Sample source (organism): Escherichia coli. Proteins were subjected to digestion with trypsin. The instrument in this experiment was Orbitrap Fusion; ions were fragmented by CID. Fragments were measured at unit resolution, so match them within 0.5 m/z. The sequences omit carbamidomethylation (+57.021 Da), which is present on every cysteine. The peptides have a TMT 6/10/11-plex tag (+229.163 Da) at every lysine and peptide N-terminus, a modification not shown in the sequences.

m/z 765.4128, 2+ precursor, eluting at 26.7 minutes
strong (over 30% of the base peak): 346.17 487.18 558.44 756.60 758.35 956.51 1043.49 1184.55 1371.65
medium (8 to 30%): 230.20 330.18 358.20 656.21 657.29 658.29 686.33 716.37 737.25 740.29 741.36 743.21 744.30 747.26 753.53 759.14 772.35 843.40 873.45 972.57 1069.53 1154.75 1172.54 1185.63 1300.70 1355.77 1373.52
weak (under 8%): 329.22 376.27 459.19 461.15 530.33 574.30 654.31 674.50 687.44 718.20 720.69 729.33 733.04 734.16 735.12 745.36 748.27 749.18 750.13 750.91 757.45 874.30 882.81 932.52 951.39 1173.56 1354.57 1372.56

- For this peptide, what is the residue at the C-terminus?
  R, that is, arginine.

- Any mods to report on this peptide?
  Nope.

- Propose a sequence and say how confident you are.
  QEAVDALLDNGR
Estimated confidence: confident
Alternative assignments: n/a

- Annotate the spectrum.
  a1 at 330.18 | y3 at 346.17 | b1 at 358.20 | a2 at 459.19 | y4 at 461.15 | b2 at 487.18 | a3 at 530.33 | b3 at 558.44 | y5 at 574.30 | b4 at 657.29 | b4 M+1 at 658.29 | y7-H2O at 740.29 | y7-NH3 at 741.36 | precursor-H2O++ at 756.60 | y7 at 758.35 | b5 at 772.35 | b6 at 843.40 | y8 at 873.45 | y8 M+1 at 874.30 | b7 at 956.51 | y9 at 972.57 | y10 at 1043.49 | b8 at 1069.53 | y11 at 1172.54 | y11 M+1 at 1173.56 | b9 at 1184.55 | b9 M+1 at 1185.63 | b11 at 1355.77

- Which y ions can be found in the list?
  y3, y4, y5, y7, y8, y9, y10 and y11.

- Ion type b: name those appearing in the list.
  b1, b2, b3, b4, b5, b6, b7, b8, b9 and b11.

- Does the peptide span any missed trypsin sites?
  The peptide contains none.